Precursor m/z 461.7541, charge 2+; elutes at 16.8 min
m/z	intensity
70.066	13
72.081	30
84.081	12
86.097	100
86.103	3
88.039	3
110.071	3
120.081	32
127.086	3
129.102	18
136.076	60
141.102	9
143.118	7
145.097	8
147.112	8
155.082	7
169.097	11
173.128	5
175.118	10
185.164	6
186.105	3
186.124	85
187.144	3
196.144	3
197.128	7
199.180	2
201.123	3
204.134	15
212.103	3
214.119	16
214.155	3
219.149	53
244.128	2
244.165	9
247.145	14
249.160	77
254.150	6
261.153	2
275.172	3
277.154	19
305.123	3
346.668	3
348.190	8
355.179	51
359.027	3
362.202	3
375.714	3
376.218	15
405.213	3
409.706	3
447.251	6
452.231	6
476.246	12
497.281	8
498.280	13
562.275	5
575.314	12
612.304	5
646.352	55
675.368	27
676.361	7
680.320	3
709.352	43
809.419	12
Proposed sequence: IYAVNSAGK
Est. probability: 0.99
Calculated mass: 921.4920 Da | Precursor mass error: +1.8 ppm | Matched intensity: 55% | Cleavages seen: 8 of 8 | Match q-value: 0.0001 | Source protein: non-specific serine/threonine protein kinase (PSYICH_LOCUS4557, A0A9P0CR31) | Residues: 7184-7192 | Precursor neutral mass: 921.494 Da
Assigned peaks: imm(V) = 72.081 | imm(K-NH3) = 84.081 | imm(L/I) = 86.097 | y1-H2O = 129.102 | imm(Y) = 136.076 | y1 = 147.112 | y2-H2O = 186.124 | y2 = 204.134 | internal VN = 214.119 | a2 = 249.160 | y3 = 275.172 | b2 = 277.154 | b3 = 348.190 | y4 = 362.202 | y8++ = 405.213 | y5 = 476.246 | y6 = 575.314 | y7 = 646.352 | y8 = 809.419

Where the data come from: Biological source: Psylliodes chrysocephalus. Conditions of this sample: material: whole body, adult females (pool of 4). Digest: trypsin. The spectra come from Q Exactive, and fragmentation was by HCD.